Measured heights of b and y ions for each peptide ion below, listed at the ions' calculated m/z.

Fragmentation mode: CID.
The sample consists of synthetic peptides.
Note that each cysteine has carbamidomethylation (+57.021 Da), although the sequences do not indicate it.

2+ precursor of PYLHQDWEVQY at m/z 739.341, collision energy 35
310.140	10	y2
374.207	1	b3
409.208	4	y3
470.719	2	b7²⁺
511.266	5	b4
535.241	23	b8²⁺
538.251	2	y4
584.775	36	b9²⁺
639.325	14	b5
648.804	100	b10²⁺
724.330	3	y5
754.352	10	b6
940.431	13	b7
967.416	2	y7
1069.474	25	b8
1104.474	1	y8
1168.542	49	b9
1296.601	1	b10

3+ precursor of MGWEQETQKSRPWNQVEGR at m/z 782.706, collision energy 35
232.140	5	y2
361.183	3	y3
375.149	8	b3
444.720	2	y7²⁺
460.251	3	y4
493.246	5	y8²⁺
504.191	14	b4
559.750	5	b9²⁺
571.297	17	y9²⁺
588.310	6	y5
603.266	5	b10²⁺
614.813	54	y10²⁺
632.250	8	b5
678.860	28	y11²⁺
681.317	26	b11²⁺
702.353	9	y6
729.843	15	b12²⁺
742.889	29	y12²⁺
761.292	46	b6
793.413	25	y13²⁺
857.935	54	y14²⁺
862.340	8	b7
879.904	6	b14²⁺
888.432	5	y7
921.964	100	y15²⁺
943.934	5	b15²⁺
985.485	28	y8
986.485	89	y16²⁺
990.399	6	b8
993.468	6	b16²⁺
1057.989	40	b17²⁺
1079.525	8	y17²⁺
1086.500	8	b18²⁺
1108.036	34	y18²⁺
1118.494	5	b9
1205.526	3	b10
1361.627	3	b11

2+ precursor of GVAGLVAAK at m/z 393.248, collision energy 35
147.113	2	y1
157.097	27	b2
218.150	4	y2
228.134	10	b3
285.156	2	b4
289.187	4	y3
315.203	9	y7²⁺
388.255	4	y4
398.240	3	b5
497.308	4	b6
501.340	4	y5
558.361	25	y6
568.345	4	b7
629.398	100	y7
639.382	4	b8

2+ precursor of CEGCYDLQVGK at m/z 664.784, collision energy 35
204.134	12	y2
272.676	3	y5²⁺
290.081	21	b2
303.203	21	y3
347.102	13	b3
431.261	14	y4
491.737	1	y8²⁺
507.133	12	b4
520.247	2	y9²⁺
544.345	26	y5
584.769	1	y10²⁺
659.372	16	y6
785.223	16	b6
822.436	47	y7
898.307	10	b7
982.466	17	y8
1026.366	17	b8
1039.488	100	y9
1125.434	35	b9
1168.530	3	y10
1182.455	4	b10

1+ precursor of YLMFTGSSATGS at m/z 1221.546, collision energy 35
509.220	2	y6
555.264	3	b4
566.242	14	y7
656.311	5	b5
667.289	40	y8
713.333	10	b6
800.365	17	b7
814.358	45	y9
887.397	19	b8
945.398	36	y10
958.434	83	b9
1059.482	100	b10
1116.503	57	b11

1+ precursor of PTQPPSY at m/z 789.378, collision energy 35
269.113	2	y2
366.166	11	y3
424.219	2	b4
463.219	100	y4
591.277	5	y5
608.304	6	b6

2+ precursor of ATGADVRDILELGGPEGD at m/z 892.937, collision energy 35
416.178	3	b5
417.162	19	y4
474.183	16	y5
506.775	2	b10²⁺
515.246	1	b6
531.205	50	y6
627.838	2	b12²⁺
635.817	1	y12²⁺
644.289	53	y7
671.347	6	b7
684.859	4	b14²⁺
733.386	4	b15²⁺
742.865	2	y14²⁺
773.331	25	y8
778.384	3	y15²⁺
786.374	11	b8
797.907	12	b16²⁺
806.894	4	y16²⁺
826.418	16	b17²⁺
857.418	7	y17²⁺
899.458	8	b9
999.499	3	y10
1012.542	40	b10
1114.526	6	y11
1141.585	60	b11
1254.669	100	b12
1270.627	5	y12
1311.690	26	b13
1368.712	18	b14
1369.696	21	y13
1484.723	2	y14

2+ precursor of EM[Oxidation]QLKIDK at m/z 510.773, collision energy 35
262.140	6	y2
277.085	31	b2
372.734	19	y6²⁺
375.224	19	y3
446.252	25	y7²⁺
503.319	19	y4
616.403	6	y5
744.461	100	y6
874.434	19	b7

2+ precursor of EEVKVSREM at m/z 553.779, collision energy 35
259.092	12	b2
261.621	2	y4²⁺
279.101	1	y2
358.161	5	b3
375.202	15	y6²⁺
414.732	7	b7²⁺
424.737	56	y7²⁺
435.202	5	y3
479.254	20	b8²⁺
486.256	3	b4
489.258	11	y8²⁺
522.234	100	y4
585.324	7	b5
621.302	65	y5
749.397	27	y6
828.457	2	b7
848.466	12	y7
957.500	1	b8

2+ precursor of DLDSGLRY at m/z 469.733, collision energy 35
182.081	13	y1
229.118	47	b2
338.182	16	y2
344.145	21	b3
355.677	2	y6²⁺
379.196	6	b7²⁺
412.219	1	y7²⁺
431.177	13	b4
451.266	13	y3
488.199	4	b5
508.288	22	y4
595.320	35	y5
601.283	7	b6
710.347	100	y6
757.384	24	b7

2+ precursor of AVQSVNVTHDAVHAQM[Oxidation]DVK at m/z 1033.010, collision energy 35
508.244	3	y4
561.781	9	b11²⁺
599.315	9	b6
636.302	6	y5
698.383	11	b7
707.339	11	y6
779.392	9	b15²⁺
790.878	6	y14²⁺
799.431	3	b8
840.412	3	y15²⁺
844.398	31	y7
852.910	6	b16²⁺
883.928	11	y16²⁺
910.423	100	b17²⁺
936.490	9	b9
943.467	9	y8
959.957	54	b18²⁺
997.492	9	y18²⁺
1014.504	20	y9
1051.517	20	b10
1122.554	14	b11
1129.531	11	y10
1221.622	43	b12
1266.590	14	y11
1358.681	20	b13
1367.637	23	y12
1429.718	17	b14
1466.706	6	y13
1557.777	6	b15
1580.749	9	y14

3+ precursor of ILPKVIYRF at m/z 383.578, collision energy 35
226.665	2	b4²⁺
227.175	15	b2
461.779	100	y7²⁺
485.251	2	y3
518.321	4	y8²⁺
697.403	2	y5

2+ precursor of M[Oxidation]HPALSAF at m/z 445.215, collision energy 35
166.086	64	y1
227.099	7	b4²⁺
237.123	10	y2
285.102	2	b2
324.155	8	y3
327.157	16	b6²⁺
362.676	46	b7²⁺
371.698	19	y7²⁺
437.239	37	y4
453.191	1	b4
508.277	5	y5
566.276	19	b5
605.329	4	y6
653.308	13	b6
724.345	100	b7
742.388	2	y7

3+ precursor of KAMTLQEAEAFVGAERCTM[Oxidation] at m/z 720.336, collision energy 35
267.101	3	y2
420.671	6	y7²⁺
427.132	9	y3
470.205	9	y8²⁺
537.268	9	b10²⁺
543.739	6	y9²⁺
545.312	9	b5
583.233	18	y4
610.803	21	b11²⁺
643.779	3	y11²⁺
660.337	44	b12²⁺
673.370	6	b6
679.297	9	y12²⁺
688.848	41	b13²⁺
712.275	18	y5
783.312	15	y6
788.887	21	b15²⁺
840.334	62	y7
866.938	56	b16²⁺
939.402	12	y8
946.953	41	b17²⁺
997.477	100	b18²⁺
1073.530	6	b10
1220.598	6	b11
1319.666	3	b12